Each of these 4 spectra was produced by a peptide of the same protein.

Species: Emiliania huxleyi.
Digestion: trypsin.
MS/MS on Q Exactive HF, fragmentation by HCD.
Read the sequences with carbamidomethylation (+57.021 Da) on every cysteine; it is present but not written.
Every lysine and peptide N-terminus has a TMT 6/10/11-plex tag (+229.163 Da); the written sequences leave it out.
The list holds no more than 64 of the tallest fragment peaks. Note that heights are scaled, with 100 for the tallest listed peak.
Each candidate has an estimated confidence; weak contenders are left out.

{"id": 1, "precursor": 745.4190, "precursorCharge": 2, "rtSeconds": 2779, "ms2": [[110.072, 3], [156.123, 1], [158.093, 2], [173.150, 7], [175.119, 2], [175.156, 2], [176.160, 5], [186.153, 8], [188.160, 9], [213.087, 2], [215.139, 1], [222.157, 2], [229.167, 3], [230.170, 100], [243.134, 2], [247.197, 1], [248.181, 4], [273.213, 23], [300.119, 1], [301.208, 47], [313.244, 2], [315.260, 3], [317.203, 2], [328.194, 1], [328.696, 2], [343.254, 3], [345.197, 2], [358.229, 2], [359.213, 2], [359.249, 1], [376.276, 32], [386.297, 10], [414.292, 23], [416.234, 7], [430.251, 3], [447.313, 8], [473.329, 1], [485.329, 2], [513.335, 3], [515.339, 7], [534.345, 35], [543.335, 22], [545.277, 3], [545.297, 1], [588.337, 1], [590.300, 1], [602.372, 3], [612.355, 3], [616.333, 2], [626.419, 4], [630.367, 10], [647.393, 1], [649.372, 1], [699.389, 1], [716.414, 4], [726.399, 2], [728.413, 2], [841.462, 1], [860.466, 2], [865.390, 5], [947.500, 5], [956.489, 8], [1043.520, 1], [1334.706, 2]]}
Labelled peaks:
230.170 → whole tag
301.208 → b1+
534.345 → y3+
376.276 → y1+
273.213 → a1+
414.292 → b2+
543.335 → b3+
386.297 → a2+
630.367 → b4+
956.489 → b7+
447.313 → y2+
515.339 → a3+
947.500 → y7+
602.372 → a4+
612.355 → b4-H2O+
213.087 → internal-PD
726.399 → b5-H2O+
860.466 → y6+
243.134 → internal-LE
728.413 → y5-H2O+
649.372 → y4+
1043.520 → b8+
841.462 → b6+
215.139 → internal-LE-CO
300.119 → internal-PDS
359.249 → y1-NH3+
ID: ALESNPDSAK [99%]

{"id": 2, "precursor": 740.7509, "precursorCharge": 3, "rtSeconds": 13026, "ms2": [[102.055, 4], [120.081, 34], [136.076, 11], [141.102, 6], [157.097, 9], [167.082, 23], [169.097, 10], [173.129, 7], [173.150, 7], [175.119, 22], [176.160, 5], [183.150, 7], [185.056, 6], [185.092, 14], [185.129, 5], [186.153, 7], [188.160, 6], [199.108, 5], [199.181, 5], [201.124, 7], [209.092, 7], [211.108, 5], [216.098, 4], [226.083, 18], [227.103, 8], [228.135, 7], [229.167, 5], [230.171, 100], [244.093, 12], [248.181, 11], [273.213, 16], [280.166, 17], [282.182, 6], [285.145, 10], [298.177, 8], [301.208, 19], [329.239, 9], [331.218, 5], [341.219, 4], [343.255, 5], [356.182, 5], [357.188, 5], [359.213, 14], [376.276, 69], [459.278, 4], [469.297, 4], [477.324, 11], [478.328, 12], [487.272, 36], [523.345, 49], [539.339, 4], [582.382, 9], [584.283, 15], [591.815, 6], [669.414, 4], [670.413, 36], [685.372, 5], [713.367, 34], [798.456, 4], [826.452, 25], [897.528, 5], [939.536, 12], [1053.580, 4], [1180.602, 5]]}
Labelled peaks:
230.171 → whole tag
376.276 → y1+
523.345 → y2+
670.413 → y3+
487.272 → b2+
713.367 → b4+
120.081 → F immonium
826.452 → b5+
280.166 → internal-PSL-H2O
359.213 → b1+
939.536 → b6+
298.177 → internal-PSL
331.218 → a1+
685.372 → a4+
102.055 → E immonium
459.278 → a2+
341.219 → internal-LLN
798.456 → a5+
1053.580 → b7+
ID: EQPELLNEPSLAFFK [99%]
Apparently also in the isolation window: APALLSDFFDR, charge 2, m/z 740.91; its peaks: y1+ 175.119, b3+ 469.297, b4+ 582.382, y4+ 584.283, b7+ 897.528, y10+ 1180.602

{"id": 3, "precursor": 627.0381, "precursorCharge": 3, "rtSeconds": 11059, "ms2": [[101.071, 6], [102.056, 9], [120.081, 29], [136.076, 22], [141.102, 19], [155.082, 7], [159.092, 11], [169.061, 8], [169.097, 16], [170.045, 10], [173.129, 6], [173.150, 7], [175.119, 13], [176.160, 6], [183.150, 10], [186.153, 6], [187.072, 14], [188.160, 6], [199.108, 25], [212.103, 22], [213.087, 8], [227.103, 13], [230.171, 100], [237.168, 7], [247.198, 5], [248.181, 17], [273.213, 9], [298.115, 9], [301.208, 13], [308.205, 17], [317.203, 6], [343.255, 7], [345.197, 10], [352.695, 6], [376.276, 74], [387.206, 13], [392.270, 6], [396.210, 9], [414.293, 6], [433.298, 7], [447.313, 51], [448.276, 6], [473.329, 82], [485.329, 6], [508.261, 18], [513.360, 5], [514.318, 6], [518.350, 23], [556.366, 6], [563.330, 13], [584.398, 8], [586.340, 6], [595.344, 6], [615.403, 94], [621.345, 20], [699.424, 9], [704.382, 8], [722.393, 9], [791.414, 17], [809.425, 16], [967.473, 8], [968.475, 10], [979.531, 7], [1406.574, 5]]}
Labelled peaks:
230.171 → whole tag
615.403 → y4+
376.276 → y1+
447.313 → y2+
518.350 → y3+
136.076 → Y immonium
621.345 → b3+
508.261 → b2+
308.205 → y4++
791.414 → b5-H2O+
809.425 → b5+
345.197 → b1+
722.393 → b4+
704.382 → b4-H2O+
979.531 → b7+
317.203 → a1+
ID: DYLTSLGATIPAAK [99%]

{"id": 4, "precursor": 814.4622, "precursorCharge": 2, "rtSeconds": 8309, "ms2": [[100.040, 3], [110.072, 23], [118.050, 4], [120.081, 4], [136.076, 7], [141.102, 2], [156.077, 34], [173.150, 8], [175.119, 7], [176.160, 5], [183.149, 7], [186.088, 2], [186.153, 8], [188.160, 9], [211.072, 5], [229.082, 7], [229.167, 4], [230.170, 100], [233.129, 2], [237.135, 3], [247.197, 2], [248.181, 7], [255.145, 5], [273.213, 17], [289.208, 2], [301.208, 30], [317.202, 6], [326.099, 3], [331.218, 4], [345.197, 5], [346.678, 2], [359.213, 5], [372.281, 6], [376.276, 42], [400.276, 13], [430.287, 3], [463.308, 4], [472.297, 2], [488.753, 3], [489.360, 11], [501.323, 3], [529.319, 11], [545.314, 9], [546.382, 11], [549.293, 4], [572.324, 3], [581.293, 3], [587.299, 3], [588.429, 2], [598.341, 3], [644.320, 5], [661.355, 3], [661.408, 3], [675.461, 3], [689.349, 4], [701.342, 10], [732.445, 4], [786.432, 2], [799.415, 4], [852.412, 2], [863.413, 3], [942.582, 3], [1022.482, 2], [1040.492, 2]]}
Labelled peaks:
230.170 → whole tag
376.276 → y1+
301.208 → b1+
273.213 → a1+
400.276 → b2+
529.319 → b3+
489.360 → y2+
136.076 → Y immonium
372.281 → a2+
689.349 → b4+
501.323 → a3+
661.355 → a4+
675.461 → y4+
588.429 → y3+
1040.492 → b7+
852.412 → b5+
1022.482 → b7-H2O+
ID: AVECYTSVLK [99%]

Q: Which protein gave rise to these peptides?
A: Hsp70-interacting protein N-terminal domain-containing protein (EMIHUDRAFT_447541, R1G853).

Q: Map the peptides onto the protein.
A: EQPELLNEPSLAFFK (18-32), DYLTSLGATIPAAK (33-46), AVECYTSVLK (156-165), ALESNPDSAK (196-205).

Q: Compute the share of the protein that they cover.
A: They account for 49 of the protein's 400 residues (12%).